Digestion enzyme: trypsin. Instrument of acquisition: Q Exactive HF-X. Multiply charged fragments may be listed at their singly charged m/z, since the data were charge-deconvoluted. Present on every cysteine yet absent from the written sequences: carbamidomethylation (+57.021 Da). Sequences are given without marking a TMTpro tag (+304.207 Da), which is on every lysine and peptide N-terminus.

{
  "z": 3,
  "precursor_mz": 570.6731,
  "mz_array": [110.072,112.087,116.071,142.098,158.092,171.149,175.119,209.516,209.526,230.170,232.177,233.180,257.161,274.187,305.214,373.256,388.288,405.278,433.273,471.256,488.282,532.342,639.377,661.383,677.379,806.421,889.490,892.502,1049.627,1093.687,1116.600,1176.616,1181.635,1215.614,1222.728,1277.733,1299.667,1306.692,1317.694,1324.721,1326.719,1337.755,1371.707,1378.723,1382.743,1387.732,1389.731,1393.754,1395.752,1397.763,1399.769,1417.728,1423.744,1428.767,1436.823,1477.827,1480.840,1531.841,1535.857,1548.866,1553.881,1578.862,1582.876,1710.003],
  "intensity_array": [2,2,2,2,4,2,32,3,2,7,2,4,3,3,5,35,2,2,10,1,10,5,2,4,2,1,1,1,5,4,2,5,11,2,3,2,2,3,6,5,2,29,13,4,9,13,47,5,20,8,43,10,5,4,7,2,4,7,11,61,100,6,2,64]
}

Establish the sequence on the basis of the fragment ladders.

Precursor (3+) at m/z 570.6731: neutral mass 1708.997 Da.

y-ion ladder, read starting at the C-terminus, from H2O plus a proton (19.018):
y1 175.119: +156.101 = R
y2 274.187: +99.068 = V
y3 373.256: +99.069 = V
y4 488.282: +115.026 = D
y6 1049.627: +561.345 = a gap that may be E + K(+304.21) (this step gives no order)
y8 1277.733: +228.106 = a gap that may be D + L/I, or E + V, or M + P (this step gives no order)
Step from the last y ion to MH+: 432.27 = Q with the terminal +304.21

The b ladder begins at 1.007 (a proton) and is read from the N-terminus:
b1 433.273: +432.266 = Q with the terminal +304.21
b2 532.342: +99.069 = V
b3 661.383: +129.041 = E
b4 1093.687: +432.304 = K(+304.21)
b5 1222.728: +129.041 = E
b6 1337.755: +115.027 = D
b7 1436.823: +99.068 = V
The whole peptide (MH+ - H2O) lies 255.17 above the last b ion, matching a gap that may be R + V (this step gives no order)

Calculated mass 1708.997 Da; matched peptide QVEKEDVVR.

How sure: 0.99
Assigned peaks: 112.087 (immonium R-17); 158.092 (y1-17); 175.119 (y1); 257.161 (y2-17); 274.187 (y2); 305.214 (whole tag); 373.256 (y3); 405.278 (a1); 433.273 (b1); 471.256 (y4-17); 488.282 (y4); 532.342 (b2); 639.377 (y8^2); 661.383 (b3); 677.379 (internal KED); 806.421 (internal EKED); 1049.627 (y6); 1093.687 (b4); 1222.728 (b5); 1277.733 (y8); 1337.755 (b6); 1436.823 (b7); 1710.003 (p)